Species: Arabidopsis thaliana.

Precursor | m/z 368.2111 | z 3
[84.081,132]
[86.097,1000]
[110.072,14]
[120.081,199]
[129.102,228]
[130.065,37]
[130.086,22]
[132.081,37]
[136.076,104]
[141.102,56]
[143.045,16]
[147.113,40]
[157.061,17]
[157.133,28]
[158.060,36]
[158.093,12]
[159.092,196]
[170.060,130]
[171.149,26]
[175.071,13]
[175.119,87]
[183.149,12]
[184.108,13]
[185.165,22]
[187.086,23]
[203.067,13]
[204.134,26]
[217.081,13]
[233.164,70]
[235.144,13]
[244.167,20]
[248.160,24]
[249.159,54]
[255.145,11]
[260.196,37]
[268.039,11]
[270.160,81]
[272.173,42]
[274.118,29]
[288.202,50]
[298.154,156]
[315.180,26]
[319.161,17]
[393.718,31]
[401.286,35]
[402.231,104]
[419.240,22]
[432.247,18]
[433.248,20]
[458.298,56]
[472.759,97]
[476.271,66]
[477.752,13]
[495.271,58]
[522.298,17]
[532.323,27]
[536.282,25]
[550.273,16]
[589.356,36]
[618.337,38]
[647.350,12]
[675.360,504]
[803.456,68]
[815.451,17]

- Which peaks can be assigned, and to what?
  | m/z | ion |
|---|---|
| 175.119 | y1 |
| 288.202 | y2 |
| 401.286 | y3 |
| 618.337 | y5 |
| 675.360 | y6 |
| 803.456 | y7 |
| 402.231 | y7++ |
| 495.271 | y8++ |
| 158.093 | y1-NH3 |
| 393.718 | y7-NH3++ |
| 272.173 | a2 |
| 274.118 | internal C(+57.02)I |
| 315.180 | internal WK |
| 84.081 | immonium K-NH3 |
| 86.097 | immonium L/I |
| 159.092 | immonium W |

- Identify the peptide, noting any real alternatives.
  * IWKGGC(+57.02)IIR (secure, 99%)

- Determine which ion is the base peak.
  The signal at m/z 86.097 corresponds to immonium L/I, namely the immonium ion of leucine or isoleucine.